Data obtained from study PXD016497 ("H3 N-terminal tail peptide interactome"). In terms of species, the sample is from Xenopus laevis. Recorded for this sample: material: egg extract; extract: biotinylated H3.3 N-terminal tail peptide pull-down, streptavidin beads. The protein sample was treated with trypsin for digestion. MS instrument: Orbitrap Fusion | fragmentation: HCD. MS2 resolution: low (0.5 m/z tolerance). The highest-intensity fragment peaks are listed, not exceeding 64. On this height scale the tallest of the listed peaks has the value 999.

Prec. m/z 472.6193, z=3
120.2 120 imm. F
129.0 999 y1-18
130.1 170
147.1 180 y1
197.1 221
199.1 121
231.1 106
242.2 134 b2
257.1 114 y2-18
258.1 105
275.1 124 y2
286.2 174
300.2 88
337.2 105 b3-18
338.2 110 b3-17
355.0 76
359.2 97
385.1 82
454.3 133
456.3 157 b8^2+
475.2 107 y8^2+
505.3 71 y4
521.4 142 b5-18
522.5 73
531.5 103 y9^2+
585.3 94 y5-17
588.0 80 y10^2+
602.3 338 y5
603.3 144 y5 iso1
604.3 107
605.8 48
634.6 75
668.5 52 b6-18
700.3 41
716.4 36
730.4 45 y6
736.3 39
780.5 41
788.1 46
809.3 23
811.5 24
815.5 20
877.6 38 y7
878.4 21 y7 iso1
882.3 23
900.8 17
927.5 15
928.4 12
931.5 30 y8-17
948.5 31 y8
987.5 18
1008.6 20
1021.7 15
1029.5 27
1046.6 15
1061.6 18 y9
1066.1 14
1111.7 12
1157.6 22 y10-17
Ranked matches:
1) QLLLAFKPVMQK | very high, 99%
Mods: none; Molecular formula: C67H114N16O15S; Neutral mass: 1414.836 Da